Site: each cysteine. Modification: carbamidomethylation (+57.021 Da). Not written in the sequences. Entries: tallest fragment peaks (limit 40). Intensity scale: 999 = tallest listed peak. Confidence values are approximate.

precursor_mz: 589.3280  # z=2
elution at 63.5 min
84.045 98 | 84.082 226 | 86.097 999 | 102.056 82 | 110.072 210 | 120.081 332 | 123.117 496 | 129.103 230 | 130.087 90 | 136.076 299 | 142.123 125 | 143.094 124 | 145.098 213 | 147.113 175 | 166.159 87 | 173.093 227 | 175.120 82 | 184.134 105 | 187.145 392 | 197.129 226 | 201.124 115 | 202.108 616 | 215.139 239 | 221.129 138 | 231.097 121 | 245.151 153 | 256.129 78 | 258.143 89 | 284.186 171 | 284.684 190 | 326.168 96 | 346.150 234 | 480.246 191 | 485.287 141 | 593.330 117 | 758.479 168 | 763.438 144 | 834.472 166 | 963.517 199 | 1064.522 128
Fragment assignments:
y1	147.113
y4	480.246
y5	593.330
y7	763.438
y8	834.472
y9	963.517
b2	215.139
y1-H2O	129.103
y1-NH3	130.087
y2-H2O	258.143
b2-H2O	197.129
b3-H2O	326.168
a2	187.145
int TE	231.097
immonium E-H2O	84.045
immonium K-NH3	84.082
immonium L/I	86.097
immonium E	102.056
immonium F	120.081
Putative peptide: ITEAGLLGFEK (99%)
Precursor error: +2.0 ppm; From protein: Protein disulfide-isomerase (Pdi3, D7FM90); Residues: 334-344

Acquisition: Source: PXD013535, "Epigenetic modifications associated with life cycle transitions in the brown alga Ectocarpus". The biological material was derived from Ectocarpus siliculosus. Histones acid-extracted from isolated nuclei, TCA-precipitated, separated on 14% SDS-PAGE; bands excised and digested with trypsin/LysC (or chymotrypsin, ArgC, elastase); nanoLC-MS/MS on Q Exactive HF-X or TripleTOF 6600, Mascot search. The enzyme used for digestion was trypsin. The mass spectrometer used was Q Exactive HF-X, with HCD as the fragmentation method.